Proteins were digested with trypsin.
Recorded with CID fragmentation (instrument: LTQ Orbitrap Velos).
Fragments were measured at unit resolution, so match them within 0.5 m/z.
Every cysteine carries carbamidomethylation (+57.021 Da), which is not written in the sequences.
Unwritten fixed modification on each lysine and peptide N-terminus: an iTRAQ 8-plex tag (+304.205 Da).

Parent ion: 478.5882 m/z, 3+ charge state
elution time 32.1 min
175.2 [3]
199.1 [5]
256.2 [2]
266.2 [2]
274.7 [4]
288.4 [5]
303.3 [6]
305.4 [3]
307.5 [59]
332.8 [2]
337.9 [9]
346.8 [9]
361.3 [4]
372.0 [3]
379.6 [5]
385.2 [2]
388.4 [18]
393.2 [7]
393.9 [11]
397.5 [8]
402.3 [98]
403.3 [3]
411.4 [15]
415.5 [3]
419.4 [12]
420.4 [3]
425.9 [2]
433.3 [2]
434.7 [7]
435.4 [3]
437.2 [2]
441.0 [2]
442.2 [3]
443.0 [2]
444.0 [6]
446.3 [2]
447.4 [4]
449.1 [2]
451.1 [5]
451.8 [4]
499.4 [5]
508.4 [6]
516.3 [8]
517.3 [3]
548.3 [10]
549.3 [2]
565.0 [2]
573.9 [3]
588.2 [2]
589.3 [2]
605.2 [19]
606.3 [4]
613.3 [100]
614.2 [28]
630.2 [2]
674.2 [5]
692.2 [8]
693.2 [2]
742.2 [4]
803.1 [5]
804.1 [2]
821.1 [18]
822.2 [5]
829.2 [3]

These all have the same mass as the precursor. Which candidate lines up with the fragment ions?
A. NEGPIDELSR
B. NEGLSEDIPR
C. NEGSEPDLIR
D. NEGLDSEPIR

Selected: C, NEGSEPDLIR. Count the b and y ions that match: 8 for A, 9 for B, 16 for C and 10 for D.

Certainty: 0.99
Peak labels:
175.2,y1
516.3,y4
613.3,y5
307.5,y5(2+)
419.4,b1
548.3,b2
605.2,b3
692.2,b4
346.8,b4(2+)
821.1,b5
411.4,b5(2+)
402.3,b5-H2O(2+)
420.4,b1 iso1
549.3,b2 iso1
606.3,b3 iso1
614.2,y5 iso1
693.2,b4 iso1
822.2,b5 iso1